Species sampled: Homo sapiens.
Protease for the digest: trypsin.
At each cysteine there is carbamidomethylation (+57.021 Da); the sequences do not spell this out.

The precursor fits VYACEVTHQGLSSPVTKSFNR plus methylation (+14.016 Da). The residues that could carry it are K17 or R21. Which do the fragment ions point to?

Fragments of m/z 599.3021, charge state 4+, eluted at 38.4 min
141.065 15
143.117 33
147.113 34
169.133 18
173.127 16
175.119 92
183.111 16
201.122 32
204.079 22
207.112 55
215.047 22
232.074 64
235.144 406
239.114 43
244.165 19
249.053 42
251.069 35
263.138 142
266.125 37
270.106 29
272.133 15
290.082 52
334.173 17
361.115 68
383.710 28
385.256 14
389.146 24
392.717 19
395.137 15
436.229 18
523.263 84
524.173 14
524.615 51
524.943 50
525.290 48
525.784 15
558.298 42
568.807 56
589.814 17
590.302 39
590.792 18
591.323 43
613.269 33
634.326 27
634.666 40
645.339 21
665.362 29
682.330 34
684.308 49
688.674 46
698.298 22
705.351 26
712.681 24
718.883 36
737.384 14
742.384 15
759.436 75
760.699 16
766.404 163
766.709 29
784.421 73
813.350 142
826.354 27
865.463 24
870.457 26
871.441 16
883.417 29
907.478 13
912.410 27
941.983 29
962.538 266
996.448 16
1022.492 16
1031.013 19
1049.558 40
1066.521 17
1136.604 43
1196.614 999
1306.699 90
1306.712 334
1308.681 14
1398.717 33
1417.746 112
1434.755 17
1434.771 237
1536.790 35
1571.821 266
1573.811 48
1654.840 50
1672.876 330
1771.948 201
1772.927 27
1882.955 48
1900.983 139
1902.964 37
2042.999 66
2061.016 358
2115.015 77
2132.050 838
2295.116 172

Judged by y1+ at 175.119, y3+ at 436.229 and y4+ at 523.263, the fit is to K17 and not to R21. Position of the modification: K17. Written out: VYACEVTHQGLSSPVTK(+14.02)SFNR.

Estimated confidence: fairly high
Marked peaks: 173.127 internal VT-CO, 175.119 y1+, 183.111 internal VT-H2O, 201.122 internal VT, 204.079 internal AC-CO, 232.074 internal AC, 235.144 a2+, 239.114 internal TH, 244.165 internal TK(+14.02), 263.138 b2+, 266.125 internal HQ, 272.133 y2-NH3+, 290.082 internal CE, 334.173 b3+, 361.115 internal ACE, 383.710 y6++, 389.146 internal CEV, 395.137 internal YAC, 436.229 y3+, 523.263 y4+, 524.615 y14+++, 525.290 y9++, 558.298 y15+++, 568.807 y10++, 591.323 y16+++, 634.326 y17+++, 634.666 y17+++ M+1, 645.339 y12-NH3++, 665.362 y5+, 941.983 y17-H2O++, 962.538 y8+, 1022.492 y18-NH3++, 1031.013 y18++, 1049.558 y9+, 1066.521 y19++, 1136.604 y10+, 1306.712 y12+, 1417.746 y13-NH3+, 1434.771 y13+, 1571.821 y14+, 1654.840 y15-H2O+, 1672.876 y15+, 1771.948 y16+, 1882.955 y17-H2O+, 1900.983 y17+, 2042.999 y18-H2O+, 2061.016 y18+, 2115.015 y19-NH3+, 2132.050 y19+, 2295.116 y20+